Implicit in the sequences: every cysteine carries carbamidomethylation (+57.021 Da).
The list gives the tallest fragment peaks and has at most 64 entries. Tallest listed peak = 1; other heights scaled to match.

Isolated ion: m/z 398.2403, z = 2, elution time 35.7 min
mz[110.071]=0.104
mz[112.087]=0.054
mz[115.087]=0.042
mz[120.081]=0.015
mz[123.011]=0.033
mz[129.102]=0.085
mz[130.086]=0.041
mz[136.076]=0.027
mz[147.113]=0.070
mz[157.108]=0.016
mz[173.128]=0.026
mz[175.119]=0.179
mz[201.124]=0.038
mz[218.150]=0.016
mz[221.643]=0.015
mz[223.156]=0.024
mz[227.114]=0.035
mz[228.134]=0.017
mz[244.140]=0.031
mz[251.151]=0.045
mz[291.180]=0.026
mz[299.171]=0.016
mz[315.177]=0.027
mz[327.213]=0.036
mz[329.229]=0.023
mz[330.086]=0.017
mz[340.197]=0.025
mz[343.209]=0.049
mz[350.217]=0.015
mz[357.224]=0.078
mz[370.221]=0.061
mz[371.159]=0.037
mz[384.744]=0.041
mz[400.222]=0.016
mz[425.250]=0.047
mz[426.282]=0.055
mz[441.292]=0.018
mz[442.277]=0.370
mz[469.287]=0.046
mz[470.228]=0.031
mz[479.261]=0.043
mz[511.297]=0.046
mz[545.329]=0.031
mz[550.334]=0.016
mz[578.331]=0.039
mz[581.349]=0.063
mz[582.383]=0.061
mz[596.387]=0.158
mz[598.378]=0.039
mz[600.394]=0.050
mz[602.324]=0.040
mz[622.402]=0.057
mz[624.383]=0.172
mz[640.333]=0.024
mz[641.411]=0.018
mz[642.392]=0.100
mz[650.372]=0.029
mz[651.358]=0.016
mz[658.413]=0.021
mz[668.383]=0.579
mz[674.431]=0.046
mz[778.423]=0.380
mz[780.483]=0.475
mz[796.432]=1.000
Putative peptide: HLVEVAK
Chance of being right: 80%
Alternatives: anything else (20%)
Neutral mass: 794.466 Da
Ion assignments: 147.11: y(1), 218.15: y(2), 545.33: y(5), 658.41: y(6), 251.15: b(2), 350.22: b(3), 479.26: b(4), 578.33: b(5), 129.10: y(1)-H2O, 130.09: y(1)-NH3, 201.12: y(2)-NH3, 223.16: a(2), 550.33: a(5), 110.07: imm H

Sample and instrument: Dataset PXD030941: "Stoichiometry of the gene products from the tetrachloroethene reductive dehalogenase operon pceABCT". Proteins were subjected to digestion with trypsin. Mass spectrometer: Orbitrap Exploris 480.